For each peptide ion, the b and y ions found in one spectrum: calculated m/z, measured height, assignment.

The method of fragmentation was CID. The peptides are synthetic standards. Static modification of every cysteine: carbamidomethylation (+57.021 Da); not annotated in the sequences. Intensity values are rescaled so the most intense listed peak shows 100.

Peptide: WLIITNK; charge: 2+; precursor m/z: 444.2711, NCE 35
(588.372,100) "y5"
(300.171,48) "b2"
(475.287,24) "y4"
(413.255,15) "b3"
(701.456,8) "y6"
(362.203,5) "y3"
(526.339,3) "b4"
(261.156,1) "y2"
(741.429,1) "b6"
(294.689,1) "y5++"
(627.386,1) "b5"
(147.113,1) "y1"
(238.147,1) "y4++"

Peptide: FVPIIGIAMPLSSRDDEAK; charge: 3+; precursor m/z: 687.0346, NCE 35
(906.980,100) "y17++"
(907.412,100) "y8"
(745.369,19) "y14++"
(801.911,14) "y15++"
(660.317,7) "y12++"
(716.859,6) "y13++"
(247.144,6) "b2"
(624.798,5) "y11++"
(570.365,5) "b5"
(858.453,3) "y16++"
(627.386,2) "b6"
(559.278,2) "y10++"
(811.508,2) "b8"
(457.281,1) "b4"
(820.380,1) "y7"
(799.442,1) "b15++"
(740.471,1) "b7"
(921.477,1) "b17++"
(218.150,1) "y2"
(462.219,1) "y4"
(344.197,1) "b3"
(347.193,1) "y3"
(856.956,1) "b16++"
(942.548,1) "b9"
(454.209,1) "y8++"
(956.995,1) "b18++"
(1039.601,1) "b10"
(1117.548,1) "y10"
(367.177,1) "y6++"
(1248.589,1) "y11"
(289.127,1) "y5++"
(1020.496,1) "y9"
(1152.685,1) "b11"
(231.613,1) "y4++"

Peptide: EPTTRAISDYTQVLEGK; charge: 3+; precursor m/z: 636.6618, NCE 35
(618.299,100) "b11++"
(673.388,45) "y6"
(774.436,42) "y7"
(333.177,35) "y3"
(570.283,33) "y10++"
(446.261,31) "y4"
(545.329,30) "y5"
(387.721,26) "y7++"
(1139.558,17) "y10"
(740.394,16) "y13++"
(769.420,14) "b7"
(469.253,13) "y8++"
(204.134,13) "y2"
(841.441,11) "y15++"
(656.336,10) "b6"
(662.343,9) "y12++"
(526.767,8) "y9++"
(328.150,8) "b3"
(328.672,8) "b6++"
(937.499,7) "y8"
(889.968,7) "y16++"
(788.404,7) "b14++"
(585.299,6) "b5"
(486.243,5) "b9++"
(682.328,5) "b12++"
(856.452,5) "b8"
(852.926,5) "b15++"
(1052.526,4) "y9"
(731.862,4) "b13++"
(881.436,4) "b16++"
(971.479,3) "b9"
(337.198,3) "y6++"
(227.103,2) "b2"
(1235.590,2) "b11"
(385.214,1) "b7++"
(428.730,1) "b8++"
(429.198,1) "b4"
(293.153,1) "b5++"
(1134.543,1) "b10"
(1363.649,1) "b12"
(273.168,1) "y5++"
(1462.717,1) "b13"

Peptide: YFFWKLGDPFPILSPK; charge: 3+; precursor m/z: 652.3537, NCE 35
(311.139,100) "b2"
(749.427,79) "y13++"
(327.713,79) "y6++"
(898.540,73) "y8"
(449.773,67) "y8++"
(1057.514,59) "b8"
(654.419,38) "y6"
(1301.635,36) "b10"
(458.207,29) "b3"
(529.261,18) "b8++"
(557.366,17) "y5"
(331.198,17) "y3"
(444.282,17) "y4"
(507.287,14) "y9++"
(801.487,14) "y7"
(577.787,12) "b9++"
(244.166,11) "y2"
(822.961,11) "y14++"
(1070.588,9) "y10"
(885.466,9) "b6"
(1154.567,8) "b9"
(942.487,8) "b7"
(592.340,7) "y11++"
(1183.672,7) "y11"
(772.382,7) "b5"
(812.932,6) "b13++"
(1013.567,5) "y9"
(699.848,4) "b11++"
(401.247,3) "y7++"
(471.747,3) "b7++"
(904.974,2) "b15++"
(644.287,2) "b4"
(443.237,2) "b6++"
(386.694,1) "b5++"
(279.186,1) "y5++"
(1311.767,1) "y12"
(222.644,1) "y4++"
(1497.846,1) "y13"
(1398.688,1) "b11"
(1511.772,1) "b12"
(651.321,1) "b10++"

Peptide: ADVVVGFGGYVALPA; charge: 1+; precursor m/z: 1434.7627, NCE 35
(1248.662,100) "b13"
(1248.699,100) "y13"
(1135.578,14) "b12"
(1149.630,12) "y12"
(1064.541,9) "b11"
(965.473,4) "b10"
(1050.562,3) "y11"
(1345.715,3) "b14"
(951.493,1) "y10"
(894.472,1) "y9"
(1363.726,1) "y14"
(747.404,1) "y8"
(745.388,1) "b8"
(802.409,1) "b9"
(688.366,1) "b7"
(633.361,1) "y6"
(690.382,1) "y7"
(470.297,1) "y5"
(541.298,1) "b6"
(484.277,1) "b5"

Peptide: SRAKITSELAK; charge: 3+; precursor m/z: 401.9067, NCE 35
(443.272,100) "b4"
(648.356,83) "y6"
(547.309,68) "y5"
(278.682,67) "b5++"
(315.178,44) "b3"
(381.224,41) "y7++"
(529.304,33) "b10++"
(556.357,23) "b5"
(331.234,23) "y3"
(493.785,21) "b9++"
(147.113,20) "y1"
(437.243,20) "b8++"
(460.277,18) "y4"
(324.682,15) "y6++"
(329.206,14) "b6++"
(244.140,10) "b2"
(218.150,7) "y2"
(372.722,7) "b7++"
(480.790,7) "y9++"
(761.440,6) "y7"
(657.404,4) "b6"
(222.140,4) "b4++"
(445.271,2) "y8++"
(558.840,2) "y10++"
(873.479,2) "b8"
(274.158,2) "y5++"
(744.436,1) "b7"
(230.642,1) "y4++"
(986.563,1) "b9"
(158.092,1) "b3++"
(122.574,1) "b2++"
(166.121,1) "y3++"
(889.535,1) "y8"
(960.572,1) "y9"

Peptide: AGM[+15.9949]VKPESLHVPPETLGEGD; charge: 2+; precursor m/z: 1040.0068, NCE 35
(914.410,100) "y9"
(1165.603,78) "b11"
(1576.749,21) "y15"
(944.977,6) "b18++"
(1013.479,5) "y10"
(1066.535,4) "b10"
(851.945,3) "b16++"
(1488.752,3) "b14"
(852.926,3) "y16++"
(973.488,3) "b19++"
(1150.537,2) "y11"
(1350.654,2) "y13"
(375.170,2) "b4"
(817.357,2) "y8"
(929.476,2) "b9"
(729.360,2) "b7"
(975.977,2) "y18++"
(795.403,2) "b15++"
(1263.622,1) "y12"
(1262.656,1) "b12"
(1704.844,1) "y16"
(902.460,1) "y17++"
(591.262,1) "y6"
(744.879,1) "b14++"
(1004.488,1) "y19++"
(503.265,1) "b5"
(816.392,1) "b8"
(880.456,1) "b17++"
(377.130,1) "y4"
(788.878,1) "y15++"
(490.214,1) "y5"
(1589.799,1) "b15"
(1479.696,1) "y14"
(740.352,1) "y14++"
(583.305,1) "b11++"
(680.358,1) "b13++"
(1803.912,1) "y17"
(720.305,1) "y7"
(631.832,1) "b12++"
(1702.883,1) "b16"
(632.314,1) "y12++"
(575.772,1) "y11++"